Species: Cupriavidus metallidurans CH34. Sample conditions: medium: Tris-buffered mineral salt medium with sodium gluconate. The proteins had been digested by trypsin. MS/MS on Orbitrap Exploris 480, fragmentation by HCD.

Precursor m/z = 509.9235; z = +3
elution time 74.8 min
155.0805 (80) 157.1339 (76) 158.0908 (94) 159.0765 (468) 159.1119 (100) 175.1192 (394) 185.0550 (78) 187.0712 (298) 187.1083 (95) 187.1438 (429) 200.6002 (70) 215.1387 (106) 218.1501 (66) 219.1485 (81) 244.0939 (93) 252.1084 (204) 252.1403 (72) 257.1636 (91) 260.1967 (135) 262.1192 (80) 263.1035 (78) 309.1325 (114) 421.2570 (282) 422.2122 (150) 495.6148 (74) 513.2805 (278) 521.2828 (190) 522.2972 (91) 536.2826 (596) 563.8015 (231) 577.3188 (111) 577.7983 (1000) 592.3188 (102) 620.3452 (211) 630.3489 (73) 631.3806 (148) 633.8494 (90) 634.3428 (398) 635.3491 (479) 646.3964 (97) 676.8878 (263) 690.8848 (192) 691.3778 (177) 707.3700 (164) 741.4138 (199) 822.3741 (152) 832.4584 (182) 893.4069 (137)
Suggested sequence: [+57.0215]-GHGLVADDAVDFVR 0.50 or GH[+57.0215]GLVADDAVDFVR 0.40
Too few site-determining ions to place the modification firmly.
From protein: HPr kinase/phosphorylase (hprK, Q1LRP1)
Observed mass: 1526.749 Da
Annotated peaks for the leading candidate: {"y1-NH3+": 158.09, "y1+": 175.12, "b2+": 252.11, "b5-H2O++": 252.14, "y2-NH3+": 257.16, "b3+": 309.13, "y3+": 421.26, "b4+": 422.21, "b5+": 521.28, "y4+": 536.28, "b6+": 592.32, "y5+": 635.35, "y13++": 707.37, "b8+": 822.37, "b9+": 893.41}